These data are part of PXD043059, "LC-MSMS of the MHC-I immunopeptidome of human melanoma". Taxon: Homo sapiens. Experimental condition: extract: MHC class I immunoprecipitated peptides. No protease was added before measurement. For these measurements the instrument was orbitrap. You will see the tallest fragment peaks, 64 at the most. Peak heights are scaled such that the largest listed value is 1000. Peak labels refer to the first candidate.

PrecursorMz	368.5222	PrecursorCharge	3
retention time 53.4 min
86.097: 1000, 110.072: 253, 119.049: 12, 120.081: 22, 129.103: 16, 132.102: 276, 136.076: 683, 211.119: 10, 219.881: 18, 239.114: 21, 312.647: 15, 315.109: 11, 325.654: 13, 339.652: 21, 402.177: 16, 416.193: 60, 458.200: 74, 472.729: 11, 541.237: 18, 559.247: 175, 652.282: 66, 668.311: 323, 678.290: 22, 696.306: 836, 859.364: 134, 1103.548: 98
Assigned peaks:
ion	m/z
y1	132.102
b4	458.200
b5	559.247
b6	696.306
b7	859.364
b2-NH3	211.119
b5-H2O	541.237
b6-H2O	678.290
b6-H2O 2+	339.652
a6	668.311
precursor	1103.548
internal TH	239.114
internal THY	402.177
immonium L/I	86.097
immonium H	110.072
immonium Y	136.076
Putative IDs: {"ARDDTHYLL": "secure, 99%"}
Chemical formula: C48H74N14O16 | Calculated mass: 1102.5407 Da | Source protein: Exosome complex component 10 (EXOSC10, Q01780) | Species: Homo sapiens | Neutral mass: 1102.545 Da | Residues whose order the peaks leave open: A1-D4